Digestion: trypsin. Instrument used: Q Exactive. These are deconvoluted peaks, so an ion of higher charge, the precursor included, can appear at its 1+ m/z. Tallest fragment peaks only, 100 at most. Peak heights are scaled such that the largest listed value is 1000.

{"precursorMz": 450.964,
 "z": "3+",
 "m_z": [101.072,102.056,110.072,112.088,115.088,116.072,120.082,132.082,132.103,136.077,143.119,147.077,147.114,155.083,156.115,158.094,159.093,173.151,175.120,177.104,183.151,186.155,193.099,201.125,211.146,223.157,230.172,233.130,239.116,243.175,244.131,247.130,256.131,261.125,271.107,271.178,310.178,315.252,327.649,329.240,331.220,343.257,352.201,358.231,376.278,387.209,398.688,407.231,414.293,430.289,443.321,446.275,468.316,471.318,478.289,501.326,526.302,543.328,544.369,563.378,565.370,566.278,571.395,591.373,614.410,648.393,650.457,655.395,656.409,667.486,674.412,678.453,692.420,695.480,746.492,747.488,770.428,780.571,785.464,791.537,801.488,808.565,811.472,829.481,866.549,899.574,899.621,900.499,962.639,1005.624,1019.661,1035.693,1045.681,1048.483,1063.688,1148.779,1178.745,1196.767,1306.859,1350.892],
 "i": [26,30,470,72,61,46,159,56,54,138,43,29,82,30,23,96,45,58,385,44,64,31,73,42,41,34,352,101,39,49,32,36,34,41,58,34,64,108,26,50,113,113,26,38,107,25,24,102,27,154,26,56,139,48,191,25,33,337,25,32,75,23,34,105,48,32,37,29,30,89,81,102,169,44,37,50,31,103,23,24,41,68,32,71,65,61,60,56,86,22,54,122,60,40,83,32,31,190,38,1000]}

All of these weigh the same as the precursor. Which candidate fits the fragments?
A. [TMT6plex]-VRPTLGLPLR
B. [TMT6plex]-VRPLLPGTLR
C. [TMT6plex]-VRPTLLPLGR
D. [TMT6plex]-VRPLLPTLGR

(B)
The counts of b and y ions that match are 5 for A, 11 for B, 4 for C and 9 for D.

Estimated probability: 99%
Explained peaks: 112.088 -> Imm-R-NH3 | 158.094 -> y1-NH3 | 175.120 -> y1 | 230.172 -> intact tag | 243.175 -> b2++ | 256.131 -> int. PGT | 271.178 -> y2-NH3 | 329.240 -> b1 | 446.275 -> y4 | 468.316 -> b2-NH3 | 526.302 -> y5-NH3 | 543.328 -> y5 | 565.370 -> b3-NH3 | 656.409 -> y6 | 667.486 -> a4 | 678.453 -> b4-NH3 | 695.480 -> b4 | 780.571 -> a5 | 791.537 -> b5-NH3 | 808.565 -> b5 | 866.549 -> y8 | 962.639 -> b7 | 1005.624 -> y9-NH3 | 1035.693 -> a8 | 1045.681 -> b8-H2O | 1063.688 -> b8 | 1350.892 -> precursor